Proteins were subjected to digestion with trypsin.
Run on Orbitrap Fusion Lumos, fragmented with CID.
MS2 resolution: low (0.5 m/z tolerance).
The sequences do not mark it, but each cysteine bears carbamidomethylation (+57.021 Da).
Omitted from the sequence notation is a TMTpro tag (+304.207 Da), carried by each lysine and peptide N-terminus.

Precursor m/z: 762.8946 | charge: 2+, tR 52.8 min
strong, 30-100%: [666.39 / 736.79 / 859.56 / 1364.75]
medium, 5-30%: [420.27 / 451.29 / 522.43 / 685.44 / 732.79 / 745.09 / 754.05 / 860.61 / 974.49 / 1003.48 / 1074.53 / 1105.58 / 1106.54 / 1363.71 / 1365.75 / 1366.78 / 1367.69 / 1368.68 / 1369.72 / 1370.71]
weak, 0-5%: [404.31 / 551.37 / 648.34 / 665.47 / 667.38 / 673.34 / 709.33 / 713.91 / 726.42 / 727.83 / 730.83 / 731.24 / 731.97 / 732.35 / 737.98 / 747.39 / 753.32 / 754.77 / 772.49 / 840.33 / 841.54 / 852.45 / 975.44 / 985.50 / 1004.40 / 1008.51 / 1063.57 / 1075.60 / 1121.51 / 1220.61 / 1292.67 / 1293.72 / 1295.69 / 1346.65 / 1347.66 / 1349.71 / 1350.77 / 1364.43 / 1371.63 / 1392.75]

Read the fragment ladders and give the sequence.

The precursor sits at m/z 762.8946 with charge 2+, so the neutral mass is 1523.775 Da.

The y ladder begins at 19.018 (water plus a proton) and is read from the C-terminus:
y1 451.29: +432.27 = K(+304.21)
y2 522.43: +71.14 = A
y3 685.44: +163.01 = Y
y4 772.49: +87.05 = S
y5 859.56: +87.07 = S
y6 974.49: +114.93 = D
y7 1105.58: +131.09 = M
How far from the last y ion to MH+? 419.20 = D with the terminal +304.21

Series: b; read from: N-terminus; start: a proton (1.007):
b1 420.27: +419.26 = D with the terminal +304.21
b2 551.37: +131.10 = M
b3 666.39: +115.02 = D
b4 753.32: +86.93 = S
b5 840.33: +87.01 = S
b6 1003.48: +163.15 = Y
b7 1074.53: +71.05 = A
Last b ion to whole peptide (MH+, less water): 432.24 = K(+304.21)

Spectrum assigned to DMDSSYAK (calc. 1523.779 Da).

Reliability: almost certain
Annotation: b(1) = 420.27, y(1) = 451.29, y(2) = 522.43, b(2) = 551.37, b(3)-H2O = 648.34, b(3) = 666.39, y(3) = 685.44, b(4) = 753.32, prec-H2O^2 = 754.05, y(4) = 772.49, b(5) = 840.33, y(5) = 859.56, y(5) isotope = 860.61, y(6) = 974.49, b(6)-H2O = 985.50, b(6) = 1003.48, b(6) isotope = 1004.40, b(7) = 1074.53, b(7) isotope = 1075.60, y(7) = 1105.58, y(7) isotope = 1106.54